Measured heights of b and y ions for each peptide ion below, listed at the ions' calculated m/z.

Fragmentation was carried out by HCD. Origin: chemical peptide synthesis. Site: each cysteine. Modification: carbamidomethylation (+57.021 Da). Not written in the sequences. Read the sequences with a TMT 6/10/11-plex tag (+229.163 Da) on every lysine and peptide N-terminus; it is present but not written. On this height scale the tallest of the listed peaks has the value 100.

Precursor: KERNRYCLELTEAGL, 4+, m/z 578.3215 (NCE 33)
132.102:30 y1
189.123:34 y2
260.160:4 y3
294.218:1 b1++
358.739:1 b2++
436.790:1 b3++
526.969:1 b8+++
569.984:17 b9+++
571.862:2 b5++
607.678:11 b10+++
641.361:19 b11+++
684.375:100 b12+++
708.054:37 b13+++
727.061:46 b14+++
854.472:2 b9++
911.014:1 b10++
961.538:1 b11++
1026.059:4 b12++

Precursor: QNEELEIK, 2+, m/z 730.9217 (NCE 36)
358.229:58 b1
376.276:87 y1
472.272:23 b2
489.360:66 y2
601.314:35 b3
618.402:37 y3
843.441:42 b5
860.529:27 y5
972.484:100 b6
989.572:18 y6
1085.568:46 b7
1103.615:54 y7

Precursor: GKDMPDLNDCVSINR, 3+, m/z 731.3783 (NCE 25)
175.119:8 y1
380.242:100 b3++
445.762:24 b4++
489.278:5 y4
551.802:67 b6++
588.346:3 y5
608.344:8 b7++
651.809:5 y11++
665.365:10 b8++
722.879:35 b9++
748.377:21 y6
802.894:6 b10++
852.428:5 b11++
863.404:4 y7
895.945:6 b12++
953.472:3 y14++
977.447:6 y8
1009.508:5 b14++
1090.531:25 y9
1302.611:8 y11
1433.651:17 y12

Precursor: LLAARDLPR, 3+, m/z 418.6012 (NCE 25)
175.119:21 y1
272.172:17 y2
328.696:2 y5++
343.254:12 b1
364.214:2 y6++
377.760:21 b5++
385.256:43 y3
399.733:2 y7++
435.274:100 b6++
456.275:9 y8++
456.338:25 b2
491.816:55 b7++
500.283:30 y4
527.375:34 b3
540.342:16 b8++
598.413:12 b4

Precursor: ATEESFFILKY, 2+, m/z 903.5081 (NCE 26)
301.207:13 b1
402.255:3 b2
531.298:12 b3
539.339:20 y2
652.423:19 y3
660.340:13 b4
747.372:7 b5
765.507:8 y4
812.971:100 b10++
912.576:17 y5
1041.509:19 b7
1059.644:5 y6
1146.676:18 y7
1154.593:28 b8
1267.677:18 b9
1275.719:15 y8
1404.761:7 y9
1505.809:17 y10

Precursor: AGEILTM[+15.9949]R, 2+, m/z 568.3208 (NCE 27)
175.119:100 y1
301.207:40 b1
322.154:3 y2
358.229:10 b2
487.271:51 b3
600.355:42 b4
649.370:20 y5
713.440:45 b5
814.487:23 b6
835.434:12 y7
961.523:11 b7

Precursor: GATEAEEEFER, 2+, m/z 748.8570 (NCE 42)
175.119:100 y1
287.192:25 b1
304.162:9 y2
358.229:20 b2
451.230:21 y3
459.276:12 b3
580.273:13 y4
588.319:31 b4
659.356:21 b5
709.315:10 y5
788.399:22 b6
838.358:2 y6
909.395:9 y7
917.441:14 b7
1038.438:2 y8
1046.484:9 b8
1139.485:3 y9
1210.522:1 y10
1322.595:2 b10

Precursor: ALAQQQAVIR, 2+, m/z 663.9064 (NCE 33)
175.119:100 y1
288.203:13 y2
301.207:91 b1
387.271:7 y3
414.291:57 b2
458.309:9 y4
485.328:40 b3
586.367:9 y5
613.387:33 b4
714.426:13 y6
741.446:19 b5
842.484:17 y7
869.504:13 b6
913.521:31 y8
940.541:23 b7
1026.605:34 y9
1039.610:23 b8
1152.694:13 b9

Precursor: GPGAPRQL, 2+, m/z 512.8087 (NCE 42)
132.102:5 y1
260.160:6 y2
287.192:26 b1
383.232:31 b6++
384.244:4 b2
416.262:1 y3
441.266:31 b3
447.261:3 b7++
512.303:92 b4
513.314:100 y4
584.352:2 y5
641.373:4 y6
738.426:12 y7
765.457:1 b6